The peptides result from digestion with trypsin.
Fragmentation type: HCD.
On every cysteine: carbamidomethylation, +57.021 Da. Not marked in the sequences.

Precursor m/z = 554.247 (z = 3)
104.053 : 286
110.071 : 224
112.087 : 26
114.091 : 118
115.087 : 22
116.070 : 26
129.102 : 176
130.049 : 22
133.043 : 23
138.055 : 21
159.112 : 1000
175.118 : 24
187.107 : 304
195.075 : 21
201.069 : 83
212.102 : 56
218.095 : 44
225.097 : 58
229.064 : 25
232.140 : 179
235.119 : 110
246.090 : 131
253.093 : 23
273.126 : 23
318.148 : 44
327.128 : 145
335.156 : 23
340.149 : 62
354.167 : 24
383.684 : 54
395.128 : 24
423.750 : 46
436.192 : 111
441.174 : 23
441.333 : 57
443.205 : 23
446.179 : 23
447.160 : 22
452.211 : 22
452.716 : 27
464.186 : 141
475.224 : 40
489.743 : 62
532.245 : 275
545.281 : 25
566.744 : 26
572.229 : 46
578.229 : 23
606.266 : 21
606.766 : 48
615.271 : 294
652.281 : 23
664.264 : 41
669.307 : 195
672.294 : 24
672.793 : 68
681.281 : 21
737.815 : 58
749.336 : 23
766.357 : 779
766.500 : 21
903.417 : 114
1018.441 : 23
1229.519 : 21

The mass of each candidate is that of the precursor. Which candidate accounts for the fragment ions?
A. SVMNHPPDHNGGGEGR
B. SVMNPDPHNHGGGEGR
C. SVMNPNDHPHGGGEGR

Option: C; peptide: SVMNPNDHPHGGGEGR.

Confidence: high, 99%
Ions assigned:
175.12 → y1+
232.14 → y2+
475.22 → y5+
532.25 → y6+
669.31 → y7+
335.16 → y7++
766.36 → y8+
383.68 → y8++
903.42 → y9+
452.21 → y9++
1018.44 → y10+
566.74 → y11++
615.27 → y12++
672.29 → y13++
737.82 → y14++
187.11 → b2+
318.15 → b3+
652.28 → y7-NH3+
749.34 → y8-NH3+
443.21 → y9-H2O++
606.27 → y12-H2O++
159.11 → a2+
212.10 → internal NP
218.10 → internal MN-CO
225.10 → internal DH-CO
235.12 → internal HP
246.09 → internal MN
253.09 → internal DH
327.13 → internal PND
441.17 → internal NPND
464.19 → internal PNDH
104.05 → imm(M)
110.07 → imm(H)
112.09 → imm(R-NH3)